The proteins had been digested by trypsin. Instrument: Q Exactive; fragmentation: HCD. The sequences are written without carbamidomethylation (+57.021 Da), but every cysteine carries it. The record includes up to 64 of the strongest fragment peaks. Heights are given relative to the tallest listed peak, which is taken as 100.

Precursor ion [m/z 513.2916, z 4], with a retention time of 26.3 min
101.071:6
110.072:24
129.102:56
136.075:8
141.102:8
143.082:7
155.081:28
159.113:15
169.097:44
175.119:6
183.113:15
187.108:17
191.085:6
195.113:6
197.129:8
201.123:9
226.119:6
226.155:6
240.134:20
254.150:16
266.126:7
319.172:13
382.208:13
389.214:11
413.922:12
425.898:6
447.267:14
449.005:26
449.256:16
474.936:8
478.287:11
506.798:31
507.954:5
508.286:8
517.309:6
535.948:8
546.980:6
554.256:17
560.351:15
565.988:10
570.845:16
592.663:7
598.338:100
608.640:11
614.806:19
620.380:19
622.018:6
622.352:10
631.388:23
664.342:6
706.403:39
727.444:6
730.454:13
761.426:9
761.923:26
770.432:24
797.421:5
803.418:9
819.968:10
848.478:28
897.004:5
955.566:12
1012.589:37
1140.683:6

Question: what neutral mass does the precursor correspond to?
M = (m/z − 1.00728) × 4 = 2049.137 Da.

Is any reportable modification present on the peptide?
Nope.

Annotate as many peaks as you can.
101.071 [Imm-Q]; 155.081 [internal PG]; 159.113 [a2]; 169.097 [b2-H2O]; 175.119 [y1]; 187.108 [b2]; 226.119 [internal PQ]; 240.134 [b3-H2O]; 254.150 [internal PGV]; 319.172 [y3]; 382.208 [internal PGVQ]; 413.922 [y12^3]; 447.267 [y4]; 449.005 [y18^4]; 449.256 [y18^4+i]; 478.287 [y9^2]; 506.798 [y10^2]; 546.980 [y16^3]; 554.256 [internal PGVQGD]; 560.351 [y5]; 565.988 [y17^3]; 570.845 [y11^2]; 598.338 [y18^3]; 620.380 [y12^2]; 622.018 [y19^3]; 622.352 [y19^3+i]; 631.388 [y6]; 706.403 [y14^2]; 730.454 [y7]; 761.426 [y15-H2O^2]; 761.923 [y15-NH3^2]; 770.432 [y15^2]; 819.968 [y16^2]; 848.478 [y17^2]; 897.004 [y18^2]; 955.566 [y9]; 1012.589 [y10]; 1140.683 [y11]

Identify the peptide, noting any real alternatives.
VSAPGVQGDVKGPQVALKGSR, 0.99